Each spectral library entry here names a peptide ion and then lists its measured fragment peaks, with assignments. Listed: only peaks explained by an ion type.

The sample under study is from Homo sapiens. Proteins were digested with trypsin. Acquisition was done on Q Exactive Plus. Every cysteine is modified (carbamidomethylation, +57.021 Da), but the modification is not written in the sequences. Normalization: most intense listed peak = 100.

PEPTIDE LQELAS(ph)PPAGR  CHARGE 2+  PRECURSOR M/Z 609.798
175.119 10 y1
225.123 10 b2-NH3
242.150 31 b2
258.108 4 QE internal
319.175 6 y7-H3PO4++
371.192 20 b3
400.228 5 y4
497.282 100 y5
566.304 23 y6-H3PO4
637.339 45 y7-H3PO4
750.426 26 y8-H3PO4
879.463 57 y9-H3PO4
How sure: firm, 99%